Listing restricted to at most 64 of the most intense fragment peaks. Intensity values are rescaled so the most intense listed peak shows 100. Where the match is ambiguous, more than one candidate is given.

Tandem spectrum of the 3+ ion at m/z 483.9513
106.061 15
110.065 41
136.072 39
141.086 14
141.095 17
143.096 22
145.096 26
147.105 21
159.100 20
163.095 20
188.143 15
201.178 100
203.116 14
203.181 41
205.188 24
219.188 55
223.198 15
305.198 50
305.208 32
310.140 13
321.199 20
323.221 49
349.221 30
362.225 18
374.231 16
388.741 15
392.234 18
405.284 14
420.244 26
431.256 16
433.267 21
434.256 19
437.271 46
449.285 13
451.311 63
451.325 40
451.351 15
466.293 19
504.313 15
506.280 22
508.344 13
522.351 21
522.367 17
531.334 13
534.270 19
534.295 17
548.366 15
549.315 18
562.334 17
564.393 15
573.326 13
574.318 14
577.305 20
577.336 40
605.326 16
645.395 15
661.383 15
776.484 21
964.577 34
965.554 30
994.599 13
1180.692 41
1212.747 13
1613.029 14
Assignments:
ion	m/z
y1+	451.311
y2+	564.393
y4+	776.484
y4++	388.741
y5++	437.271
b3+	577.336
b2-H2O+	431.256
Possible identities:
1. (+304.21)-SGQPPDLK(+304.21): 0.90
Elemental formula: C50[13C]14H108N16[15N]2O19
Calculated mass: 1448.8449 Da
Mass error: -8.8 ppm
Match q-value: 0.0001
Neutral mass: 1448.832 Da
Residues whose order the peaks leave open: S1-Q3, P5-D6

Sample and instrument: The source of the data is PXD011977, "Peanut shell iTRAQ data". Biological source: Arachis hypogaea. Proteins were cut into peptides with trypsin. Spectra from TripleTOF 5600.